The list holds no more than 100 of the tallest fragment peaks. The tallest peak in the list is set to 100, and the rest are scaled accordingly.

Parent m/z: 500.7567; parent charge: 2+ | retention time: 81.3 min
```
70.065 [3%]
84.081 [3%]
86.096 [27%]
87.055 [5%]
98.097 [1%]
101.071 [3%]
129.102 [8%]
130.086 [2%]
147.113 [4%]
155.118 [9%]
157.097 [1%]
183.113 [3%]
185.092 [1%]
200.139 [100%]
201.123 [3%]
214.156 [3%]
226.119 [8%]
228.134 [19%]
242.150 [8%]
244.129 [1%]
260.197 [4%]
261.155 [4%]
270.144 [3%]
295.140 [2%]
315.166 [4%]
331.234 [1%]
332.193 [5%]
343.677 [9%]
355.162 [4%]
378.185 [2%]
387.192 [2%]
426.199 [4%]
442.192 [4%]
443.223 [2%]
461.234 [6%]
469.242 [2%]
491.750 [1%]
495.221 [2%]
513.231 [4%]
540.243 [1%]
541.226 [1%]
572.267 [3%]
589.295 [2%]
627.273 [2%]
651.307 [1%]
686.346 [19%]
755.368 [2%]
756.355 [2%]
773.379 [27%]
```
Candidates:
1. [Carbamidomethyl]-GLSPQEANK	65%
Observed mass: 999.499 Da
Explained peaks:
70.07: imm P
84.08: imm K-NH3
86.10: imm L/I
87.06: a1
101.07: imm Q
129.10: y1-H2O
130.09: y1-NH3
147.11: y1
157.10: SP-CO internal
183.11: LS-H2O internal
185.09: SP internal
200.14: a2
201.12: LS internal
226.12: PQ internal
228.13: b2
244.13: y2-NH3
261.16: y2
315.17: b3
332.19: y3
343.68: y6++
355.16: PQE internal
378.19: y7-H2O++
387.19: y7++
426.20: PQEA internal
442.19: SPQE internal
443.22: y4-H2O
461.23: y4
491.75: p-H2O++
540.24: PQEAN internal
572.27: y5-NH3
589.30: y5
651.31: b6-H2O
686.35: y6
755.37: y7-H2O
756.36: y7-NH3
773.38: y7

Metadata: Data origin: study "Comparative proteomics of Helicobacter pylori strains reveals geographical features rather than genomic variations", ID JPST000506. The protease here was trypsin.